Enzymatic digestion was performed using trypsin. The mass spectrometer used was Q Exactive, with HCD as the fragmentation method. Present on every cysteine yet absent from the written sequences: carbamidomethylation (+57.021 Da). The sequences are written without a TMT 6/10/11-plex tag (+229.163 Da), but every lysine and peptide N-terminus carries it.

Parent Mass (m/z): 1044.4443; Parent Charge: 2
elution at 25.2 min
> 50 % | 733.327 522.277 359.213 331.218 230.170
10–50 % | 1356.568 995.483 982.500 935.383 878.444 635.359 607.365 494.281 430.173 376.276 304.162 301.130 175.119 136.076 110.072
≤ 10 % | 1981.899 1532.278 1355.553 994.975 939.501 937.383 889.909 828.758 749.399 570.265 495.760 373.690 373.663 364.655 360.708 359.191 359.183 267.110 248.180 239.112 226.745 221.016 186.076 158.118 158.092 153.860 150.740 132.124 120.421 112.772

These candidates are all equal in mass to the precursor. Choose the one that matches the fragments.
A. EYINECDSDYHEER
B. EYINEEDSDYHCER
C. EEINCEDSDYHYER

EYINECDSDYHEER, candidate A. The b and y ion matches total 11 for A, 7 for B and 3 for C.

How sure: confident
Matched peaks:
mz,ion
110.072,imm(H)
136.076,imm(Y)
158.092,y1-17
175.119,y1
230.170,cleaved tag
239.112,internal-HE-28
267.110,internal-HE
301.130,internal-YH
304.162,y2
331.218,a1
359.213,b1
430.173,internal-YHE
494.281,a2
522.277,b2
570.265,y4
607.365,a3
635.359,b3
733.327,y5
749.399,b4
878.444,b5
935.383,y7
1355.553,b9
1356.568,b9 iso1